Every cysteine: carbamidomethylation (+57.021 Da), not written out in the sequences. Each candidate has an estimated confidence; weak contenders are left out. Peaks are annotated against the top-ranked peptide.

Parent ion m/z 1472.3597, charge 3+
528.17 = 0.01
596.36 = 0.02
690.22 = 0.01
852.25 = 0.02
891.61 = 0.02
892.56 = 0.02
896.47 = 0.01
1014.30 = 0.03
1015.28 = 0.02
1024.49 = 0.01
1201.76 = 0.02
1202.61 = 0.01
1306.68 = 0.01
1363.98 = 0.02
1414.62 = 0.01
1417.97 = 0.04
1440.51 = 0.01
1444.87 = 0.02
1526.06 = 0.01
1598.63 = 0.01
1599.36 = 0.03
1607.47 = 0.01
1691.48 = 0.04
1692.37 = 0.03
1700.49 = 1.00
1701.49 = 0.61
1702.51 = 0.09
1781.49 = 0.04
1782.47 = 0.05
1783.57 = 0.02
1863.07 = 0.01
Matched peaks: nothing assigned
Candidate: none found
Neutral mass: 4414.057 Da

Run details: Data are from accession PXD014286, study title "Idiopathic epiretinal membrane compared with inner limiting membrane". Sample: Homo sapiens. Sample conditions: material: epiretinal membrane; clinical group: idiopathic epiretinal membrane. Enzyme used for proteolysis: trypsin. Note that the data were acquired on Orbitrap Fusion with CID fragmentation. MS2 resolution: low (0.5 m/z tolerance).